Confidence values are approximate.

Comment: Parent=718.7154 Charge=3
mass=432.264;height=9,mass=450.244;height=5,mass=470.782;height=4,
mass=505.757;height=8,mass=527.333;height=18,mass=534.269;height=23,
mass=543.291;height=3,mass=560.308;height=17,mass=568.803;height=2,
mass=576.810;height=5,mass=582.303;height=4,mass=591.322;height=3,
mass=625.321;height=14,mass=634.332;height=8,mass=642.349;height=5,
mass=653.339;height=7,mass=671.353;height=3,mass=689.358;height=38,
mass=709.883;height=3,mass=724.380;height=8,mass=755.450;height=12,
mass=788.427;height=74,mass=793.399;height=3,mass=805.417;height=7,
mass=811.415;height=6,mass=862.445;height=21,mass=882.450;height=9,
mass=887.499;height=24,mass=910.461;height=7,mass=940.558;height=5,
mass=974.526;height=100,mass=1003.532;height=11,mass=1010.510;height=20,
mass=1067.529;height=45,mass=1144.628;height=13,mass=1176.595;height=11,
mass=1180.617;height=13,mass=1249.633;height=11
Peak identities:
| m/z | ion |
|---|---|
| 432.264 | y4 |
| 560.308 | y5 |
| 689.358 | y6 |
| 788.427 | y7 |
| 887.499 | y8 |
| 974.526 | y9 |
| 1144.628 | y11 |
| 582.303 | b5 |
| 653.339 | b6 |
| 724.380 | b7 |
| 811.415 | b8 |
| 882.450 | b9 |
| 1010.510 | b10 |
| 505.757 | b10(2+) |
| 1067.529 | b11 |
| 534.269 | b11(2+) |
| 1180.617 | b12 |
| 634.332 | b13(2+) |
| 543.291 | y5-17 |
| 671.353 | y6-18 |
| 793.399 | b8-18 |
| 1003.532 | b11-64 |
| 1249.633 | b13-18 |
| 625.321 | b13-18(2+) |
First choice: LM[+15.9949]LAHAASAQGISVVEQVTGR
Assignment confidence: high
PTMs: oxidation on M2
Elemental formula: C91H156N28O30S
Precursor mass error: -0.9 ppm
Matched intensity: 81%
Bonds covered: 13 of 20
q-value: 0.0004
Order not fixed by the main ion series: L1-H5, V18-R21

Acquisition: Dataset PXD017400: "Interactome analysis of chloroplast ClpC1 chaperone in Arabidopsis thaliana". Organism: Arabidopsis thaliana. Sample conditions: material: rosette leaf, StrepTactin affinity eluate. Enzymatic digestion was performed using trypsin. Data acquired on Q Exactive.